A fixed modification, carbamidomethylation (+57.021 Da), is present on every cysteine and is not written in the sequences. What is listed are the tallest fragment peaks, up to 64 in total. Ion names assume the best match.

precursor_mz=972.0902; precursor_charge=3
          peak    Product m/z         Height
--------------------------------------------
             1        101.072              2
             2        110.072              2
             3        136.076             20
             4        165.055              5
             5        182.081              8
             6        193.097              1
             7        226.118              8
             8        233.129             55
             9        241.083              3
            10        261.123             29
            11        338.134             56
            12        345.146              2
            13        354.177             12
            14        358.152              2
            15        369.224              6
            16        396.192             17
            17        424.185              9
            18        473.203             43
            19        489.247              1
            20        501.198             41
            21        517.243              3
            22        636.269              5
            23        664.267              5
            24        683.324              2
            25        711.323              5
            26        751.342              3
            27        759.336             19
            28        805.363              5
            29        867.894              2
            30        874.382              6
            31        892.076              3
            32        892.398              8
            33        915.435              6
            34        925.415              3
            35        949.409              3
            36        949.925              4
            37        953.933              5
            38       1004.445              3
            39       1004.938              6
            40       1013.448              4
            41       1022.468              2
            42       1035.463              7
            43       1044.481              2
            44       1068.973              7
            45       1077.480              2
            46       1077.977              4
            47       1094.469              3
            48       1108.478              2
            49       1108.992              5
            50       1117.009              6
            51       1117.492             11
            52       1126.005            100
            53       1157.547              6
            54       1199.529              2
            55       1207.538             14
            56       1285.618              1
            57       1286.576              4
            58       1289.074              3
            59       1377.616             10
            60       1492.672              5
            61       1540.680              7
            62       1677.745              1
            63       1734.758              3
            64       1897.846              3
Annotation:
182.081,y1
345.146,y2
759.336,y6
915.435,y7
1157.547,y9
1377.616,y11
1540.680,y12
1677.745,y13
1734.758,y14
867.894,y14++
1897.846,y15
949.409,y15++
1013.448,y16++
1077.480,y17++
1126.005,y18++
1207.538,y19++
1289.074,y20++
241.083,b2
338.134,b3
501.198,b4
664.267,b5
1004.938,y16-NH3++
1068.973,y17-NH3++
1117.492,y18-NH3++
473.203,a4
636.269,a5
226.118,int PQ
233.129,int PY-CO
261.123,int PY
354.177,int PQQ
358.152,int YGH
424.185,int PYY
517.243,int YPQQ
711.323,int PQQYGH
101.072,imm. Q
110.072,imm. H
136.076,imm. Y
1077.977,y17++ isotope
Call: [-17.0265]-QEPYYPQQYGHYGYNQRPPYGYY
Reliability: 99%
Mods: cyclisation to pyroglutamate on the N-terminus
Precursor mass error: +1.0 ppm
Bond coverage: 16 of 22
Stretches of unproven order: Q1-E2, G13-Y14, N15-Q16, P18-G21

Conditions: Organism: Homo sapiens. The sample: strain: HEK293T; medium: DMEM with 10% fetal calf serum and 2 mM glutamine; method: Q Exactive, HCD, label-free. Ion dissociation was performed by HCD.